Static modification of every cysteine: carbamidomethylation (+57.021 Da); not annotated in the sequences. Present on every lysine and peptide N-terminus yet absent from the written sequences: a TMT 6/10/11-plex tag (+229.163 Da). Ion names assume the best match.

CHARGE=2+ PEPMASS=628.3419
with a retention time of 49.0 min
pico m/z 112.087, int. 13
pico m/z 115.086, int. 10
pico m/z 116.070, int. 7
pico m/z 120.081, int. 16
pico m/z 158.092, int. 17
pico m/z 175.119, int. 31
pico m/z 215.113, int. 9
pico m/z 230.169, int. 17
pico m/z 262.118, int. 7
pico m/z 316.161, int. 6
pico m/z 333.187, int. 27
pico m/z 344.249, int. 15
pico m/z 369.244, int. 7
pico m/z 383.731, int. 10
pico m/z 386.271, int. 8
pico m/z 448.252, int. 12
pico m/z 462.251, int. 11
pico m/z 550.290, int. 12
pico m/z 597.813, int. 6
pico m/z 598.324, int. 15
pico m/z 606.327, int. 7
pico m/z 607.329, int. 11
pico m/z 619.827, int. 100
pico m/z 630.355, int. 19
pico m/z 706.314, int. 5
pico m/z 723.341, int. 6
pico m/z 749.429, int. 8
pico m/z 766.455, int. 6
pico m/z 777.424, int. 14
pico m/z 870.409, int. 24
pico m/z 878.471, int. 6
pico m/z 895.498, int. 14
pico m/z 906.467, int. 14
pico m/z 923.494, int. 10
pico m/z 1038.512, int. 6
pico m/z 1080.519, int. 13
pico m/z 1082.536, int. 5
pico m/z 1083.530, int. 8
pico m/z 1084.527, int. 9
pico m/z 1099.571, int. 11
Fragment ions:
  175.119 y(1) +R
  333.187 y(3) +TG
  723.341 y(6) +NFE
  870.409 y(7) +F
  386.271 b(1) +R
  923.494 b(5)
  462.251 b(5)^2+
  158.092 y(1)-NH3
  215.113 y(2)-NH3
  316.161 y(3)-NH3
  706.314 y(6)-NH3
  630.355 b(3)-NH3
  777.424 b(4)-NH3
  906.467 b(5)-NH3
  895.498 a(5)
  619.827 parent-NH3^2+
  262.118 internal-FN
  112.087 immonium R-NH3
  120.081 immonium F
  230.169 intact tag
First choice: RFNFETGR
Reliability: 0.99
PTMs: only the fixed ones
Monoisotopic mass: 1254.6672 Da
Precursor neutral mass: 1254.669 Da

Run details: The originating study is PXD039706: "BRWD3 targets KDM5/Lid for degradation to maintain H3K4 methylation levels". The biological source of the sample is Drosophila melanogaster. Recorded for this sample: material: embryos; time: 18-24 h after egg laying; extract: anti-HA immunoprecipitation; mixed conditions: BRWD3-HA IP and Oregon-R control IP, 3 replicates each. Proteins were subjected to digestion with trypsin. Acquisition details: instrument Orbitrap Fusion, fragmentation HCD.